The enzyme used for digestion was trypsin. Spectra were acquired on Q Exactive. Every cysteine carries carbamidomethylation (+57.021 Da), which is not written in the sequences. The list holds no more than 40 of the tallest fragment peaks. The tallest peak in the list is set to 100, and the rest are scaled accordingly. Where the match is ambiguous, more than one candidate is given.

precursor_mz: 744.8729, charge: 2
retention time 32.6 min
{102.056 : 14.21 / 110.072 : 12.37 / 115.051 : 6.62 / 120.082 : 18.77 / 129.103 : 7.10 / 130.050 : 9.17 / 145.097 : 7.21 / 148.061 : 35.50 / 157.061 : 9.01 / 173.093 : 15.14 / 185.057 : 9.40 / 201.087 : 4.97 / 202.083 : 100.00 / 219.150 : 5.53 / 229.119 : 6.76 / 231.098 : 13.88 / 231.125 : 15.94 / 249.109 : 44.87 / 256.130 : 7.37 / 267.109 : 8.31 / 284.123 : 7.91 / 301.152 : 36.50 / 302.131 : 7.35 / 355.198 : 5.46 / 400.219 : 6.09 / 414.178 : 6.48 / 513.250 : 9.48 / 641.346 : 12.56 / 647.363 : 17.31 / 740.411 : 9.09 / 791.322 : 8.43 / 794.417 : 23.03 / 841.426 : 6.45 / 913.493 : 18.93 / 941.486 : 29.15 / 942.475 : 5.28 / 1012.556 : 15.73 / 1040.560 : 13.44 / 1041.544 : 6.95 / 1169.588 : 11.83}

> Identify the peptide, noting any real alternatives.
SNVVKHEFVEATE - 99%

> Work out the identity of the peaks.
102.056,E immonium
110.072,H immonium
120.082,F immonium
130.050,y1-H2O
145.097,internal AT-CO
148.061,y1
173.093,internal AT
185.057,b2-NH3
201.087,internal EA
202.083,b2
229.119,internal VE
231.098,y2-H2O
249.109,y2
267.109,internal HE
284.123,b3-NH3
301.152,b3
400.219,b4
414.178,internal HEF
513.250,internal HEFV
647.363,b6-H2O
794.417,b7
913.493,a8
941.486,b8
1012.556,a9
1040.560,b9
1169.588,b10

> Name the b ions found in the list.
b2, b3, b4, b7, b8, b9 and b10.

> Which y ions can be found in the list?
y1 and y2.

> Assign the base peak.
The peak at m/z 202.083 is b2: the first 2 residues (SN), charge 1+.